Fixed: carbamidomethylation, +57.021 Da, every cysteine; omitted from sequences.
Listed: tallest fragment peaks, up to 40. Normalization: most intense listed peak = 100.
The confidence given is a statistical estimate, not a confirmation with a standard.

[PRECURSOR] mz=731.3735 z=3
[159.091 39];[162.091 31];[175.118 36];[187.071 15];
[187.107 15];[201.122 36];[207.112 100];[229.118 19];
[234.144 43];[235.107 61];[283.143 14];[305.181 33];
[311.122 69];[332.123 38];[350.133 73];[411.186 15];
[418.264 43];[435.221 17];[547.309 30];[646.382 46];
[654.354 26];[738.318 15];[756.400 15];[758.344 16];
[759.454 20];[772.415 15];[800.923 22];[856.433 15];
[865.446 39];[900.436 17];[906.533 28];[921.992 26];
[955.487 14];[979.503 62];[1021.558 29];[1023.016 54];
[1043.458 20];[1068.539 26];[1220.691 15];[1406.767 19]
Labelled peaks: y(2) 234.144, y(3) 305.181, y(4) 418.264, y(5) 547.309, y(6) 646.382, y(7) 759.454, y(8) 906.533, y(9) 1021.558, y(11) 1220.691, y(12) 1406.767, y(13)^2 772.415, y(14)^2 800.923, y(15)^2 865.446, y(16)^2 921.992, y(17)^2 979.503, y(18)^2 1023.016, b(2) 235.107, b(3) 350.133, b(9) 1043.458, y(4)-NH3^2 201.122, y(15)-H2O^2 856.433, b(3)-H2O 332.123, a(2) 207.112, int EG 187.071, int DI 229.118, Imm-W 159.091
Possible identities:
1. FSDIEGHWAKDFIVELASK (99%)
Mods: none | Elemental formula: C102H150N24O30 | Calculated mass: 2191.0950 Da

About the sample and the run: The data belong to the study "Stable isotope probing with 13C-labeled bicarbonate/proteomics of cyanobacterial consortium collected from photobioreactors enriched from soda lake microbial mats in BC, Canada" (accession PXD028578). This one is from Phormidium sp. OSCR. The protease used was trypsin. The spectra come from Q Exactive, and fragmentation was by HCD.